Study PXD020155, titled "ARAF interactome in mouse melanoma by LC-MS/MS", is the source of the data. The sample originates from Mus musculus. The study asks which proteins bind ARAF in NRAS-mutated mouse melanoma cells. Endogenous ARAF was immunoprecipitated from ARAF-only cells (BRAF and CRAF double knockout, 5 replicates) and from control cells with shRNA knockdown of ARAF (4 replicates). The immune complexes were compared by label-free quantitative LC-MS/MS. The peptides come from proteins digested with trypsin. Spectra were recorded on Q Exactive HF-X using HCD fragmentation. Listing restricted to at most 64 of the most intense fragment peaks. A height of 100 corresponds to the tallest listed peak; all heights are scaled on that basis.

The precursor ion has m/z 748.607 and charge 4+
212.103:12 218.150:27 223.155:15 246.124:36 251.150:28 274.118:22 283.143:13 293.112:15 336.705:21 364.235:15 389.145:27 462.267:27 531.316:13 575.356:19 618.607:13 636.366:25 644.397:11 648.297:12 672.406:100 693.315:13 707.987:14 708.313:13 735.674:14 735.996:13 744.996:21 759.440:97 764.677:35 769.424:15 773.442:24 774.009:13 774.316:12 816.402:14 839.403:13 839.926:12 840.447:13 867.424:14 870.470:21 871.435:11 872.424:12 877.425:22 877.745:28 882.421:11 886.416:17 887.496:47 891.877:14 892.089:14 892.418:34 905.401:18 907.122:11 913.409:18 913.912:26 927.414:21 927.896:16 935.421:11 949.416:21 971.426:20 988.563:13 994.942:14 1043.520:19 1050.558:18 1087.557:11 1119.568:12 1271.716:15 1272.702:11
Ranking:
- SWDIFFRNTNAGAPPGTAYQSPLSLSR with a calcium ion in place of two protons (+37.947 Da); the site is not settled - toss-up, 40%
- other - toss-up, 60%
Neutral mass: 2990.399 Da
Ion assignments:
- 246.12: a(2)
- 274.12: b(2)
- 336.71: y(6)++
- 462.27: y(4)
- 575.36: y(5)
- 672.41: y(6)
- 759.44: y(7)
- 870.47: y(8)-NH3
- 887.50: y(8)
- 971.43: b(18)++
- 1050.56: y(9)